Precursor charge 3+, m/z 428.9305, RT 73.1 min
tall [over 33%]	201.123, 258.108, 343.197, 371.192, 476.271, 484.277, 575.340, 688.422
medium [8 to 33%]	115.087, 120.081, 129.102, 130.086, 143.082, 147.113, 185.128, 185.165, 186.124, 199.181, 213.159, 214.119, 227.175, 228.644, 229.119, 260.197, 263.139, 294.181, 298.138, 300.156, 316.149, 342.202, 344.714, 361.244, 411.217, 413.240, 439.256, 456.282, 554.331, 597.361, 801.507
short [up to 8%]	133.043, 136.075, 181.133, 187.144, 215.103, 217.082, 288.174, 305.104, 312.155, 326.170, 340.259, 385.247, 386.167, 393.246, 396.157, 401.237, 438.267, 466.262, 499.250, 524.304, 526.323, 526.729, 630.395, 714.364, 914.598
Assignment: AADIILLVDTIK (confidence 99%)
PTMs: none
Chemical formula: C59H105N13O18
Calculated mass: 1283.7701 Da
Explained intensity: 83%
Backbone bonds with an ion: 10 of 11
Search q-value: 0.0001
Protein: Apolipophorin (PSYICH_LOCUS3168, A0A9P0CET2)
Location: 3066-3077
Measured neutral mass: 1283.770 Da
Identified fragments: a2+ (115.087) | y1-H2O+ (129.102) | y1-NH3+ (130.086) | b2+ (143.082) | y1+ (147.113) | int(LV-CO) (185.165) | int(II-CO) (199.181) | int(DI-CO) (201.123) | int(LV) (213.159) | int(VD) (215.103) | int(DT) (217.082) | int(II) (227.175) | int(DI) (229.119) | b3+ (258.108) | y2+ (260.197) | y5++ (288.174) | int(VDT-H2O) (298.138) | int(ADI) (300.156) | int(VDT) (316.149) | int(IIL) (340.259) | int(DII) (342.202) | a4+ (343.197) | y6++ (344.714) | y3+ (361.244) | b4+ (371.192) | int(ADII) (413.240) | a5+ (456.282) | b5-H2O+ (466.262) | y4+ (476.271) | b5+ (484.277) | y5+ (575.340) | b6+ (597.361) | y6+ (688.422) | y7+ (801.507) | y8+ (914.598)

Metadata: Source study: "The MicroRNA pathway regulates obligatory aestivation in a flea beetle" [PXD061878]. In terms of species, the sample is from Psylliodes chrysocephalus. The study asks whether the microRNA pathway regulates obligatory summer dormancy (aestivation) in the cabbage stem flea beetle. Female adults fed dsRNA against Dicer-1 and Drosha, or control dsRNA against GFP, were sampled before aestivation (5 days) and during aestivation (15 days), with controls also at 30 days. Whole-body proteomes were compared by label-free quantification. Conditions of this sample: material: whole body, adult females (pool of 4). For digestion, trypsin was used. MS instrument: Q Exactive | fragmentation: HCD.